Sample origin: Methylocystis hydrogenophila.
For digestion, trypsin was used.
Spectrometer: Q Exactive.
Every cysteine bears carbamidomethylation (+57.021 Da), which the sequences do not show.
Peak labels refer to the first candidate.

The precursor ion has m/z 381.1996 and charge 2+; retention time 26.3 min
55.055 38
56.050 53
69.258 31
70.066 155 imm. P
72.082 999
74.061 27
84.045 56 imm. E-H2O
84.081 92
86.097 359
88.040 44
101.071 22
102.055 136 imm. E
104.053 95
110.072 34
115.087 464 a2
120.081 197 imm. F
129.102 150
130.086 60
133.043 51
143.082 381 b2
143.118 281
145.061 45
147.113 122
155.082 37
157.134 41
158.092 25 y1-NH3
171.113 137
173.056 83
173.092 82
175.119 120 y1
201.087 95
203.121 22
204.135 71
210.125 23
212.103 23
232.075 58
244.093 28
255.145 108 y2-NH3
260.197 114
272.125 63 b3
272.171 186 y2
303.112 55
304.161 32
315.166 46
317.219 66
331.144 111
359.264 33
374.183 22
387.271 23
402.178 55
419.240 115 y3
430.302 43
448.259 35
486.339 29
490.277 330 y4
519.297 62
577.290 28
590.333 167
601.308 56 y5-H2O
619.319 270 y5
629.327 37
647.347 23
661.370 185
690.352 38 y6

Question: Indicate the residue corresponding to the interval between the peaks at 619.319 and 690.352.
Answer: The observed gap, 71.033, agrees with the residue mass of alanine (A), 71.037.

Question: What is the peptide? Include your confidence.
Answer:
1. AAEAFPR (confidence 99%)
Probably co-isolated: VACAVLK, charge 2, m/z 380.72; its peaks: y1 147.113, b2 171.113, y2 260.197, b3 331.144, y3 359.264, b4 402.178, y4 430.302, y5 590.333, y6 661.370